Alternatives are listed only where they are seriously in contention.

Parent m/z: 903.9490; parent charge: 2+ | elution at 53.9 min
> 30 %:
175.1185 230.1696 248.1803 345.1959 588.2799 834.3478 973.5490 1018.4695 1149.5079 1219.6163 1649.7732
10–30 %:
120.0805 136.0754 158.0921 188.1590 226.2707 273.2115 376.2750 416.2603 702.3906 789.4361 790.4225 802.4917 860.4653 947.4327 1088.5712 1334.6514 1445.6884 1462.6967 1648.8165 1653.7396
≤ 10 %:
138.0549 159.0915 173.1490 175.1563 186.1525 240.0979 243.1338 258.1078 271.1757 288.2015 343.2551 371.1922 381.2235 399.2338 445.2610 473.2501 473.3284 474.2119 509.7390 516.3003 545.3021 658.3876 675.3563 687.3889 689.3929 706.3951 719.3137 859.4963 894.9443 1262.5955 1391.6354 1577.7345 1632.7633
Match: [+229.1629]-DQDMDIAMIEQLR
P(correct): 0.99
Not ruled out: n/a
Mods: a TMT 6/10/11-plex tag on the N-terminus; Theoretical neutral mass: 1805.8855 Da; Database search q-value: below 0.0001; From protein: Leucine-rich repeat and calponin homology domain-containing protein 1 (LRCH1, Q9Y2L9); Protein positions: 444-456; Species: Homo sapiens
Assignments: {"175.1185": "y1", "288.2015": "y2", "416.2603": "y3", "545.3021": "y4", "658.3876": "y5", "789.4361": "y6", "860.4653": "y7", "973.5490": "y8", "1088.5712": "y9", "1219.6163": "y10", "1334.6514": "y11", "1462.6967": "y12", "345.1959": "b1", "473.2501": "b2", "588.2799": "b3", "719.3137": "b4", "834.3478": "b5", "947.4327": "b6", "1018.4695": "b7", "1149.5079": "b8", "1262.5955": "b9", "1391.6354": "b10", "1632.7633": "b12", "158.0921": "y1-NH3", "271.1757": "y2-NH3", "399.2338": "y3-NH3", "1445.6884": "y12-NH3", "445.2610": "a2", "894.9443": "p-H2O++", "240.0979": "int EQ-H2O", "243.1338": "int IE", "258.1078": "int EQ", "371.1922": "int IEQ", "230.1696": "whole tag"}

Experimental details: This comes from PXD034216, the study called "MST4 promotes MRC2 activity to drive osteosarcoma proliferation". Organism(s): Homo sapiens. Sample details: strain: SaOS-2; material: osteosarcoma cells; tmt mix: MST4 overexpression and empty vector control, three replicates each. Proteolytic enzyme: trypsin. Mass spectrometer: Orbitrap Fusion. Fragmentation method: HCD.